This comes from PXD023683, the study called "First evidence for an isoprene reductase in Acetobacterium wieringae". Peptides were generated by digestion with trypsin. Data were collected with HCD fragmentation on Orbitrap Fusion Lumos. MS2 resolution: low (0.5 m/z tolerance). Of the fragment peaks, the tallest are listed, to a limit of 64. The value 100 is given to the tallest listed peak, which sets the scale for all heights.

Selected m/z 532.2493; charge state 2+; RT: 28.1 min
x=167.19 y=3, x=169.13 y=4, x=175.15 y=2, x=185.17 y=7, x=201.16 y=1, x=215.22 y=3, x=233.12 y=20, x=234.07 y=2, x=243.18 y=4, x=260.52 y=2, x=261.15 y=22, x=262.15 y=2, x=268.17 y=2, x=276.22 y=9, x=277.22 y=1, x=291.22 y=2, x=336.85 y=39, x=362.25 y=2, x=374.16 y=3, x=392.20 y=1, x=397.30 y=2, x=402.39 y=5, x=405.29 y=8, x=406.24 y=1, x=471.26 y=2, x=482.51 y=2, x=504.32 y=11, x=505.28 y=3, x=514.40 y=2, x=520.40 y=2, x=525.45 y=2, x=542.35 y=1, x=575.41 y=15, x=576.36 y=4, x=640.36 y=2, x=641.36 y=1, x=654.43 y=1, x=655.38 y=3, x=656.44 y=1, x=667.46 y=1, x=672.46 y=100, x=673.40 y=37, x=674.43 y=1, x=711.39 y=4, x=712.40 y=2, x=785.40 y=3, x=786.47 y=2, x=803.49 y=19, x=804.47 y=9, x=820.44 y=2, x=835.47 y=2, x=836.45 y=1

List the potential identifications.
EMMPAVETR (0.99)

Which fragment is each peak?
y1+: 175.15
a2+: 233.12
b2-H2O+: 243.18
b2+: 261.15
y2+: 276.22
y6++: 336.85
b3-H2O+: 374.16
y7++: 402.39
y3+: 405.29
y3+ M+1: 406.24
y4+: 504.32
y4+ M+1: 505.28
y5+: 575.41
y5+ M+1: 576.36
y6-NH3+: 655.38
y6-NH3+ M+1: 656.44
y6+: 672.46
y6+ M+1: 673.40
y7-H2O+: 785.40
y7+: 803.49
y7+ M+1: 804.47

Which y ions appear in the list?
y1, y2, y3, y4, y5, y6 and y7.